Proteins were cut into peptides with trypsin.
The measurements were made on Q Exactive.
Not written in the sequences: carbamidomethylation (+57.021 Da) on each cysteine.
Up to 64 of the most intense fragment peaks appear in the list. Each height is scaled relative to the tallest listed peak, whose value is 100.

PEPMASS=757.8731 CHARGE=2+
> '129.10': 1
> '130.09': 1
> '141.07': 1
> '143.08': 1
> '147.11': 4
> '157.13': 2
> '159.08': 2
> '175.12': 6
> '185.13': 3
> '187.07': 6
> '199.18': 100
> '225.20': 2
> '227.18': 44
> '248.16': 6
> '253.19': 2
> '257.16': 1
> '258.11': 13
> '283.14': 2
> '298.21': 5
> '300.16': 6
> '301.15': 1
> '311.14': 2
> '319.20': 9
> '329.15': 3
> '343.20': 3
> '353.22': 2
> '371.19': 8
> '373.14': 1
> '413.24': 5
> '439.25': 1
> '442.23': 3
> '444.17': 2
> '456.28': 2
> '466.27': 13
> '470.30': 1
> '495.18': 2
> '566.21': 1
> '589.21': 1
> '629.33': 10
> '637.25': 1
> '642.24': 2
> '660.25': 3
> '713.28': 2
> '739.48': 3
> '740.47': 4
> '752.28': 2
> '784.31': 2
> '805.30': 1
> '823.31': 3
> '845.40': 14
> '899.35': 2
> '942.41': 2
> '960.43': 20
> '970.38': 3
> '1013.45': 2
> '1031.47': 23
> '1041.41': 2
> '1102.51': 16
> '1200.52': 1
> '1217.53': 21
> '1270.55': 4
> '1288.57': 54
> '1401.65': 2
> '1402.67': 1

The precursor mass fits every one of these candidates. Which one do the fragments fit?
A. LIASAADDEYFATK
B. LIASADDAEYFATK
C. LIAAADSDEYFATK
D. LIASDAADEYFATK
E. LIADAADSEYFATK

LIADAADSEYFATK, labeled E. Matched b and y ions: 11 for A, 11 for B, 11 for C, 10 for D and 15 for E.

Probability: 99%
Labelled peaks: 199.18 [a2], 1288.57 [y12], 227.18 [b2], 1031.47 [y9], 1217.53 [y11], 960.43 [y8], 1102.51 [y10], 845.40 [y7], 258.11 [internal-ADA], 466.27 [y4], 629.33 [y5], 319.20 [y3], 371.19 [internal-IADA], 187.07 [internal-AD], 300.16 [internal-IAD], 248.16 [y2], 413.24 [b4], 298.21 [b3], 1270.55 [y12-H2O], 147.11 [y1], 185.13 [internal-IA], 329.15 [internal-ADAA], 157.13 [internal-IA-CO], 159.08 [internal-AD-CO], 311.14 [internal-YF], 495.18 [internal-DSEY], 283.14 [internal-YF-CO], 1013.45 [y9-H2O], 1401.65 [y13], 129.10 [y1-H2O], 373.14 [internal-DAAD], 301.15 [internal-IAD isotope], 1402.67 [y13 isotope], 143.08 [internal-AA], 130.09 [y1-NH3]